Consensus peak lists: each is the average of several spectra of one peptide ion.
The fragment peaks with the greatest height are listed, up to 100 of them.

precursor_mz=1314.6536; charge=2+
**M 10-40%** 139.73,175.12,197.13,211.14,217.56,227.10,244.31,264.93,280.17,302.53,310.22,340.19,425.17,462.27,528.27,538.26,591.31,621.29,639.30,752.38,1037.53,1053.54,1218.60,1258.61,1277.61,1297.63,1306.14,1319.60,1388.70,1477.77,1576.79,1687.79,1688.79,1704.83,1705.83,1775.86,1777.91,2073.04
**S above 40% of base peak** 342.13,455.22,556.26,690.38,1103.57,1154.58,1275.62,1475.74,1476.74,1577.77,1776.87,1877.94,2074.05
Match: LPEDTPVTAQTSIGDNGEIVESTVR
Confidence in the match: firm, 99%
Modified residues: none | Formula: C110H182N30O44 | Calculated mass: 2627.2926 Da | Matched intensity: 66% | Backbone bonds with an ion: 17 of 24 | Protein match: Glucans biosynthesis protein G (mdoG, P33136) | Order taken from the database: L1-P2, P6-V7, N16-I19, S22-V24
Labelled peaks: y1 175.12, internal PV 197.13, b2 211.14, internal PE 227.10, b3 340.19, internal PED 342.13, b4 455.22, y4 462.27, a5 528.27, b5-H2O 538.26, b5 556.26, y5 591.31, internal PEDTPV 639.30, y6 690.38, b7 752.38, y10 1103.57, y11 1218.60, y12-NH3 1258.61, y12 1275.62, precursor-NH3++ 1306.14, y13 1388.70, y14 1475.74, y14 iso1 1476.74, y15 1576.79, y16-NH3 1687.79, y16-NH3 iso1 1688.79, y16 1704.83, y16 iso1 1705.83, y17 1775.86, y17 iso1 1776.87, y20 2073.04

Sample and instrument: This sample is of Escherichia coli origin. Ions fragmented via HCD.